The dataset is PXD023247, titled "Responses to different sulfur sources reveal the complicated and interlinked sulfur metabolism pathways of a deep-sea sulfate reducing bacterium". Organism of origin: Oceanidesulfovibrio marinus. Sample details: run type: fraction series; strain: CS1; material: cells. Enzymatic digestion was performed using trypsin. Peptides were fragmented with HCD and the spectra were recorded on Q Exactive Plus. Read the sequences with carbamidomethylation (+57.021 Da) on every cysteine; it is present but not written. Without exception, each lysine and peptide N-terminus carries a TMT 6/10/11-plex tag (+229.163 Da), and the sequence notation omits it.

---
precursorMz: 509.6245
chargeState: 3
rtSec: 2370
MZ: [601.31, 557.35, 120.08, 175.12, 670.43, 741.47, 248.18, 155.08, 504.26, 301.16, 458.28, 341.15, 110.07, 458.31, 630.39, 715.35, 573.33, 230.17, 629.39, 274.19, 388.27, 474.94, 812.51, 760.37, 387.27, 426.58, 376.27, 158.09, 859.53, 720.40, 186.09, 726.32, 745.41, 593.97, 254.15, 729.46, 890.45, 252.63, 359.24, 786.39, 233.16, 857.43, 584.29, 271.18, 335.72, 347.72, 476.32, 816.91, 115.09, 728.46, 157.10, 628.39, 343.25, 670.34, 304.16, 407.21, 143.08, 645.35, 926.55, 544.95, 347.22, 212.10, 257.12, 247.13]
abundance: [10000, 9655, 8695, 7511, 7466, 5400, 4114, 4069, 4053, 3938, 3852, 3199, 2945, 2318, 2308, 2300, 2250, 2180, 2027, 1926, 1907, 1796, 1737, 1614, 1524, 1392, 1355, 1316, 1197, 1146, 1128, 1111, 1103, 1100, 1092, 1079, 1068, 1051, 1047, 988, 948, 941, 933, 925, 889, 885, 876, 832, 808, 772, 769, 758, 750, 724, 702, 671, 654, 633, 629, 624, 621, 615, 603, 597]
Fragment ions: 175.12 (y1) | 407.21 (y3) | 504.26 (y4) | 252.63 (y4 2+) | 601.31 (y5) | 301.16 (y5 2+) | 715.35 (y6) | 786.39 (y7) | 857.43 (y8) | 343.25 (b1) | 458.28 (b2) | 557.35 (b3) | 670.43 (b4) | 741.47 (b5) | 812.51 (b6) | 926.55 (b7) | 158.09 (y1-NH3) | 584.29 (y5-NH3) | 115.09 (internal AA-CO) | 143.08 (internal AA) | 186.09 (internal AN) | 212.10 (internal NP) | 257.12 (internal AAN) | 230.17 (cleaved tag)
Putative peptide: IDVIAANPPTMR [99%]
Mods: only the fixed ones | Molecular formula: C64[13C]4H116N17[15N]O19S | Calculated mass: 1525.8489 Da | Bond coverage: 10 of 11 | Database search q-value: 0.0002